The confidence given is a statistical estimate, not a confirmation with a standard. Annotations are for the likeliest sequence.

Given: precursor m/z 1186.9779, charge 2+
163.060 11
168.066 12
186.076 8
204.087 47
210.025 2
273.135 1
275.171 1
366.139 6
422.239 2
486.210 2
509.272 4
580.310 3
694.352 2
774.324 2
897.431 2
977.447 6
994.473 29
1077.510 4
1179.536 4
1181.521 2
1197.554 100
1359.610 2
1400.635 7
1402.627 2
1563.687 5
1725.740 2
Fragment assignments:
m/z 1197.554: Y1
m/z 204.087: oxonium HexNAc
m/z 994.473: Y0
m/z 168.066: oxonium HexNAc-2H2O
m/z 186.076: oxonium HexNAc-H2O
m/z 1400.635: Y2
m/z 366.139: oxonium HexHexNAc
m/z 509.272: y5
m/z 580.310: y6
m/z 774.324: b7-NH3
m/z 486.210: b4
m/z 694.352: y7
m/z 422.239: y4
m/z 273.135: a2
m/z 275.171: y3
Candidate sequences:
* NWN(HexNAc2Hex6)ASFAGK (confidence 0.90)
Theoretical neutral mass: 2371.9425 Da
Explained intensity: 85%
Bond coverage: 5 of 8
Organism: Homo sapiens
Observed mass: 2371.941 Da
Stretches of unproven order: N1-W2, A7-K9

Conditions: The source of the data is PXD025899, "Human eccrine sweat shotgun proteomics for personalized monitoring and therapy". The material is from Homo sapiens. Experimental condition: material: eccrine sweat; clinical group: healthy. Enzyme used for proteolysis: trypsin. For these measurements the instrument was Q Exactive Plus. Peaks come from MaxQuant's processed lists, in which most multiply charged fragments are given as 1+.